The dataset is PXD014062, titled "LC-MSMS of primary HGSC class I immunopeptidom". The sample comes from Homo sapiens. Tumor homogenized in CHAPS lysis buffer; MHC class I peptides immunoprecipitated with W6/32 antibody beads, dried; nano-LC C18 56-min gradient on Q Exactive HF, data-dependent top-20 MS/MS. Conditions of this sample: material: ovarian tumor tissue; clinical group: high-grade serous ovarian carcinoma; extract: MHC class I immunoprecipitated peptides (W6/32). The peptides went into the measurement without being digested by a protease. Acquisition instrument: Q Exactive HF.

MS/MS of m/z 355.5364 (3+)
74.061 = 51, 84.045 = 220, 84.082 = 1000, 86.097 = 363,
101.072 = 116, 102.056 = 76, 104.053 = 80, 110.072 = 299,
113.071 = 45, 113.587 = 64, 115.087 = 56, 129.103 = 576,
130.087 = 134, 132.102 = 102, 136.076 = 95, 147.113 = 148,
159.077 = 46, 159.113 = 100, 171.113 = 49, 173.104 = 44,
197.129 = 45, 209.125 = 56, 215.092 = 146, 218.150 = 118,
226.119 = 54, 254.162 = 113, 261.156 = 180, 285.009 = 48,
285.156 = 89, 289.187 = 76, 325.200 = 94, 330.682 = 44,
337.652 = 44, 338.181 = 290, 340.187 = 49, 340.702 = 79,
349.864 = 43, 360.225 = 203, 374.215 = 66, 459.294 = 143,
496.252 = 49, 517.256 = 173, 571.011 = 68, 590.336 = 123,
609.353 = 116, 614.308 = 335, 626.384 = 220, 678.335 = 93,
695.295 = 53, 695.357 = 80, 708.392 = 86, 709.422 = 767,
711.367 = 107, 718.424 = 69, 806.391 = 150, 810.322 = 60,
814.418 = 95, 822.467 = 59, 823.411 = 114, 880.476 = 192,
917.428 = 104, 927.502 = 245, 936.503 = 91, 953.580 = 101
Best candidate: KSMKMVAAAK
Certainty: fairly high
Runners-up: -
Chemical formula: C45H85N13O12S2; Precursor error: -0.8 ppm; Matched intensity: 31%; Cleavages seen: 8 of 9; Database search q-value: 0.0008; Protein's organism: Homo sapiens; Measured neutral mass: 1063.587 Da; Residues the ladder does not order: S2-M3
What each peak is:
- imm. K-NH3, 84.082
- y1-H2O, 129.103
- y4, 360.225
- y1, 147.113
- y5, 459.294
- y1-NH3, 130.087
- y6, 590.336
- y2, 218.150
- y9, 936.503
- imm. M, 104.053
- y3, 289.187
- y7, 718.424
- y1^2, 74.061
- precursor-NH3^3, 349.864